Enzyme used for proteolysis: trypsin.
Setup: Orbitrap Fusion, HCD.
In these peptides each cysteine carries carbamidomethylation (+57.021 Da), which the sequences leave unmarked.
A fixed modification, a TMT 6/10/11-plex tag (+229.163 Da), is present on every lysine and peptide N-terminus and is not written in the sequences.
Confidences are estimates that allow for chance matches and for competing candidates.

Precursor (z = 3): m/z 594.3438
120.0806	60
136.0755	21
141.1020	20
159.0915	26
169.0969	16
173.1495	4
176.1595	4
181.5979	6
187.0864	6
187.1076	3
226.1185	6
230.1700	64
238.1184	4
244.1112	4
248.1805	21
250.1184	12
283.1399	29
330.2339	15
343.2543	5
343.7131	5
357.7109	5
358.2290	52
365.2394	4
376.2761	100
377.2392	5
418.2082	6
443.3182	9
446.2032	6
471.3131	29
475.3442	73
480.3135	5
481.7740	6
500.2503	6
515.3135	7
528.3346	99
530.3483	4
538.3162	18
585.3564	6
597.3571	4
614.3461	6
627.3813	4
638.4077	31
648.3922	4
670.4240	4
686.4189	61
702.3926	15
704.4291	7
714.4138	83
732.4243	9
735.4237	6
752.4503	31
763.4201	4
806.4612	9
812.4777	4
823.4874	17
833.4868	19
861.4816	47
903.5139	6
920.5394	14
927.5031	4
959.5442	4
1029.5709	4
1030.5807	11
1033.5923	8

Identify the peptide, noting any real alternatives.
QIGWFPANYVK
Confidence: confident, 99%

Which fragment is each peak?
120.0806 F immonium
136.0755 Y immonium
141.1020 int(PA-CO)
159.0915 W immonium
169.0969 int(PA)
230.1700 intact tag
283.1399 int(PAN)
330.2339 a1
358.2290 b1
376.2761 y1
443.3182 a2
446.2032 int(PANY)
471.3131 b2
475.3442 y2
528.3346 b3
638.4077 y3
686.4189 a4
714.4138 b4
735.4237 y4-NH3
752.4503 y4
806.4612 y5-NH3
823.4874 y5
833.4868 a5
861.4816 b5
903.5139 y6-NH3
920.5394 y6
1029.5709 b7

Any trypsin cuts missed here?
No, none.

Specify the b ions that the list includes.
b1, b2, b3, b4, b5 and b7.